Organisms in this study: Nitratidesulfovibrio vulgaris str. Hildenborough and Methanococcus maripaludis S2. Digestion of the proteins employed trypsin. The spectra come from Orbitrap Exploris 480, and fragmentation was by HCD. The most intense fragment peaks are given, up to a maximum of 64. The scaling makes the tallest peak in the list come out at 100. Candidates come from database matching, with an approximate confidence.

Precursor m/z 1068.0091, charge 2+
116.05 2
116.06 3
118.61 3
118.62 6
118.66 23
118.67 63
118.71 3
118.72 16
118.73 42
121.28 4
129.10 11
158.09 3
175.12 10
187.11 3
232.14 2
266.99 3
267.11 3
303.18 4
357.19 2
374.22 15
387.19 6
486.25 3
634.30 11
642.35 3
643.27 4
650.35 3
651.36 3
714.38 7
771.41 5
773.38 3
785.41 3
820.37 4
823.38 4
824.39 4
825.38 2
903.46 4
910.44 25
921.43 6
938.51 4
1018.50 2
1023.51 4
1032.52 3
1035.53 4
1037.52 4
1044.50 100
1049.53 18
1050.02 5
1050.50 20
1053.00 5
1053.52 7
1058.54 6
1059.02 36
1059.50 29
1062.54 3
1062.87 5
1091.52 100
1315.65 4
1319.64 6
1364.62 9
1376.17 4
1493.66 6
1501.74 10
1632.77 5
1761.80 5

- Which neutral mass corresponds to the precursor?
  Applying (m/z − 1.00728) × 2 yields 2134.004 Da.

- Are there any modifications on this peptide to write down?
  Nope.

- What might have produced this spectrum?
  SVEAVRESADGLTGEMEAAGR, probability 99%

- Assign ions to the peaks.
  175.12,y1
232.14,y2
303.18,y3
374.22,y4
634.30,y6
820.37,y8
921.43,y9
1091.52,y11
1364.62,y14
1493.66,y15
825.38,y16 2+
910.44,y18 2+
187.11,b2
387.19,b4
486.25,b5
642.35,b6
771.41,b7
1044.50,b10
1315.65,b13
1501.74,b15
1632.77,b16
1761.80,b17
158.09,y1-NH3
357.19,y4-NH3
1059.02,p-H2O 2+
1059.50,p-NH3 2+

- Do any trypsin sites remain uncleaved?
  1 in total, after R6.

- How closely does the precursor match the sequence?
  Calculated m/z 1068.0053 implies an error of +3.6 ppm.

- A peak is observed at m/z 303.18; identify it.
  m/z 303.18: y3, the last 3 residues (AGR), charge 1+.